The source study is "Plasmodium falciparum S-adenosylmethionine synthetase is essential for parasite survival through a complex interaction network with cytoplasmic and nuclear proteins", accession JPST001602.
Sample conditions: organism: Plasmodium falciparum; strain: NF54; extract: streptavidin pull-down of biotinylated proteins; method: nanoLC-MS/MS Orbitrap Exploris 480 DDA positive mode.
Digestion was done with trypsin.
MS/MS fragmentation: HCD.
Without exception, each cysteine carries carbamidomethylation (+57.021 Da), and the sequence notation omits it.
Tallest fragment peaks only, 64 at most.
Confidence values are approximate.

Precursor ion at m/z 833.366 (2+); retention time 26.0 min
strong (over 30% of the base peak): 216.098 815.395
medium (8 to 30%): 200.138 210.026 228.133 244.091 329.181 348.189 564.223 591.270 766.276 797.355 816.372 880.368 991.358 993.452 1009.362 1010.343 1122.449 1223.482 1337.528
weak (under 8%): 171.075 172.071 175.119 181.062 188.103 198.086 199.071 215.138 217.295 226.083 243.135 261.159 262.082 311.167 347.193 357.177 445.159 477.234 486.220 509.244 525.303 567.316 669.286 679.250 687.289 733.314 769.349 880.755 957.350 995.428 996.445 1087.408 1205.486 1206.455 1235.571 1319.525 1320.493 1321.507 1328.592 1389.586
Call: TNINTLENSDHTCF, very strong, 99%
Calculated mass: 1664.7100 Da | Explained intensity: 54% | Backbone bonds with an ion: 8 of 13
Marked peaks: a2 (188.10), b2-H2O (198.09), b2-NH3 (199.07), int. NI-CO (200.14), int. TL (215.14), b2 (216.10), int. EN-H2O (226.08), int. NI (228.13), int. LE (243.14), int. EN (244.09), b3-H2O (311.17), b3 (329.18), int. LEN (357.18), y4 (564.22), y11^2 (669.29), y5 (679.25), y6 (766.28), y8-H2O (991.36), y8 (1009.36), y9 (1122.45), y10-H2O (1205.49), y10-NH3 (1206.46), y10 (1223.48), y11-H2O (1319.53), y11-NH3 (1320.49), y11-NH3 iso1 (1321.51), y11 (1337.53)